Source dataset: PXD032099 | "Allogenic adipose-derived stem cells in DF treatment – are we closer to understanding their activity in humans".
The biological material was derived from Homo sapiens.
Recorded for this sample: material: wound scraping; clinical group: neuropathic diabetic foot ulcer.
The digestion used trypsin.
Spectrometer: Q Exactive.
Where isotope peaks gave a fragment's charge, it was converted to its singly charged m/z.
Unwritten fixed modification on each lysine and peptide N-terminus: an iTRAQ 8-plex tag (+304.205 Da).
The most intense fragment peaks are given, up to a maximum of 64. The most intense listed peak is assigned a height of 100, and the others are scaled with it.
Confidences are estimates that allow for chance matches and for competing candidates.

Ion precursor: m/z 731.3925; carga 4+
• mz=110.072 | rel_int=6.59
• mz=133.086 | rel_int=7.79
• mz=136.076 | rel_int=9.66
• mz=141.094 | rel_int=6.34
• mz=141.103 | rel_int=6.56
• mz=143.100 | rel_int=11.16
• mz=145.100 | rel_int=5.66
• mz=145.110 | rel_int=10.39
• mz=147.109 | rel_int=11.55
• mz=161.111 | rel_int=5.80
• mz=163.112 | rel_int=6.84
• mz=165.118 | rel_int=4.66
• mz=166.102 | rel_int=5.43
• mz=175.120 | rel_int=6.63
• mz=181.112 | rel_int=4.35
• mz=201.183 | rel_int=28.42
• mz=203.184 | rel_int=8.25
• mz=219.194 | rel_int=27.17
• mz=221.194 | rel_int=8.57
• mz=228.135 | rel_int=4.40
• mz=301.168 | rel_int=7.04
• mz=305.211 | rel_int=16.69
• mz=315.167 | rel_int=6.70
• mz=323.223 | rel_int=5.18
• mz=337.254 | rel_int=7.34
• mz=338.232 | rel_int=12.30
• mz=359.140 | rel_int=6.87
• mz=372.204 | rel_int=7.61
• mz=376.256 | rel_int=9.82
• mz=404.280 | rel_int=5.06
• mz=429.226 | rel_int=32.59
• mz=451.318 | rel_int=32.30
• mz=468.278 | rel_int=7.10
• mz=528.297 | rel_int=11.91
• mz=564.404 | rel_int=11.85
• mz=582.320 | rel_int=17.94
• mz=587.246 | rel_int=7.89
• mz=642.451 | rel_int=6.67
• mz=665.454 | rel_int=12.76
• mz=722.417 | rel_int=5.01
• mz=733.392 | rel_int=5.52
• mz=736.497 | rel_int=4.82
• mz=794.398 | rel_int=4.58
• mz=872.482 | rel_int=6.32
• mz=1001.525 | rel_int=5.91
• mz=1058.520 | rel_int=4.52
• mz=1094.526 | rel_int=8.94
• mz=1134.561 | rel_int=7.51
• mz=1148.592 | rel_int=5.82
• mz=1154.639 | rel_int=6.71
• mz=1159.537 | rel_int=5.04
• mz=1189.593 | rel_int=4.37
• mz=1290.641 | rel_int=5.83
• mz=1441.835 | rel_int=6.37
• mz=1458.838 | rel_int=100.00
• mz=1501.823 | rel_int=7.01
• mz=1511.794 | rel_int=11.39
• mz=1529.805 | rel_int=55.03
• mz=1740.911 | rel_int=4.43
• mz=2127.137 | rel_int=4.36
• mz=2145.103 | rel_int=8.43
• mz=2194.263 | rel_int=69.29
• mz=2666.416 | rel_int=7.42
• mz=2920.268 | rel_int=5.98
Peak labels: {"Imm-Y": 136.076, "cleaved tag": 305.211, "internal PNM(+15.99)": 359.140, "y1": 451.318, "b1": 468.278, "y2": 564.404, "b2": 582.320, "y3": 665.454, "y4": 736.497, "b4": 794.398, "b13(2+)": 1058.520, "a8": 1501.823, "b8-H2O": 1511.794, "b8": 1529.805, "b10": 1740.911}
First choice: YNPDESSKPNM(+15.99)IDAATLK
Confidence: fairly confident
Mods: oxidation on M11; Molecular formula: C106[13C]21H208N31[15N]3O41S; Theoretical neutral mass: 2921.5573 Da; Explained intensity: 27%; From protein: Fibrinogen gamma chain (FGG, P02679); Position in protein: 94-111; Protein's organism: Homo sapiens; Measured neutral mass: 2921.541 Da